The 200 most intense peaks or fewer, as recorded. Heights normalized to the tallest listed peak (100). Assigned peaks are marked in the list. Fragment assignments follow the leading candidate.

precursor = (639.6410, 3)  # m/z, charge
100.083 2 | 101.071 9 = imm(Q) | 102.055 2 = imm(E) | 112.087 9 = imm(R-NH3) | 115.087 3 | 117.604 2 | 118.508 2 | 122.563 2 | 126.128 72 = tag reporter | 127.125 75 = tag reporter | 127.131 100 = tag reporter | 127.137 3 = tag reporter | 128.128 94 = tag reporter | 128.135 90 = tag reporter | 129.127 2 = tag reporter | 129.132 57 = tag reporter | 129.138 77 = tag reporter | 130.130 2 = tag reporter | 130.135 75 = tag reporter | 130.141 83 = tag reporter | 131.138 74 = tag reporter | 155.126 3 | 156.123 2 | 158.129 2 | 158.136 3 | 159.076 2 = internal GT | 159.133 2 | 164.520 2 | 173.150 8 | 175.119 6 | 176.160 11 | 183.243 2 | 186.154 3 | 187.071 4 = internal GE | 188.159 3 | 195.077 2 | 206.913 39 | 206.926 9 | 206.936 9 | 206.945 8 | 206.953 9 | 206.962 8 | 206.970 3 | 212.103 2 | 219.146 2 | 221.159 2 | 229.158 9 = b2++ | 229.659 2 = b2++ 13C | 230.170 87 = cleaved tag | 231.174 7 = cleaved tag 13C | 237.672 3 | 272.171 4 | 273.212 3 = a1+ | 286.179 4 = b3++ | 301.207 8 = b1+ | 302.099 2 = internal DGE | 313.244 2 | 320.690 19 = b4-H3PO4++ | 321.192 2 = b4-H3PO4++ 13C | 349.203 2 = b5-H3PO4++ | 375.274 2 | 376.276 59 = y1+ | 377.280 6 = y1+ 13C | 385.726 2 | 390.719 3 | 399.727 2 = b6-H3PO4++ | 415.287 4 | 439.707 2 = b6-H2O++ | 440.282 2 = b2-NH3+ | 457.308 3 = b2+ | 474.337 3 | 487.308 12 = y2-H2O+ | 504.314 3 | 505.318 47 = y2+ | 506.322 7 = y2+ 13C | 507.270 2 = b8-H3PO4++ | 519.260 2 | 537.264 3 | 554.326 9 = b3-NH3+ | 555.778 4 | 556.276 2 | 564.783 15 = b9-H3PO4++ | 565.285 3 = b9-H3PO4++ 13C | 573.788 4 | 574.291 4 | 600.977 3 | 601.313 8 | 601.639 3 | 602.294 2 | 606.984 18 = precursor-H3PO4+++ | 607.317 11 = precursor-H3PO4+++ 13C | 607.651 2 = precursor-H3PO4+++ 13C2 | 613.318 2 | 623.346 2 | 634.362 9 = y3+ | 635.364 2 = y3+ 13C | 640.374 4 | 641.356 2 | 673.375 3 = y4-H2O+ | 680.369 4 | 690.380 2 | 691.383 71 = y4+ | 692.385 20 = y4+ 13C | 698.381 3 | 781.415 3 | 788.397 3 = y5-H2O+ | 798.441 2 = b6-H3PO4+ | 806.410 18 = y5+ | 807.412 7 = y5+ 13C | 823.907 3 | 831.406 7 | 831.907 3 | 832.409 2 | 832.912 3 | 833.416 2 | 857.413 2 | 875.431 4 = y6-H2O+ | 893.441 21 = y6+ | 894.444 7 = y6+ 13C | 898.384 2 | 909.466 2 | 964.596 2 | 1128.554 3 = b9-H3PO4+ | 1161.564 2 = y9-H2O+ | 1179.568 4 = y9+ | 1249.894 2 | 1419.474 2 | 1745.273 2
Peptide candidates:
1. (tmt)-ARNS(ph)GTQSDGEEK(tmt) (confidence 90%)
2. (tmt)-ARNSGT(ph)QSDGEEK(tmt) (confidence 5%)
Localization is not certain.
PTMs: a TMT 6/10/11-plex tag on the N-terminus, phosphorylation on S4 and a TMT 6/10/11-plex tag on K13; Molecular formula: C68[13C]8H128N21[15N]2O32P; Precursor mass error: -1.6 ppm; Intensity explained: 84%; Source protein: LLGL scribble cell polarity complex component 2 (LLGL2, Q6P1M3); Position in protein: 958-970; Organism: Homo sapiens

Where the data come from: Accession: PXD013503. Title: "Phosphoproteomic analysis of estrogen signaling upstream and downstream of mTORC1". In terms of species, the sample is from Homo sapiens. Mass spectrometer: Q Exactive.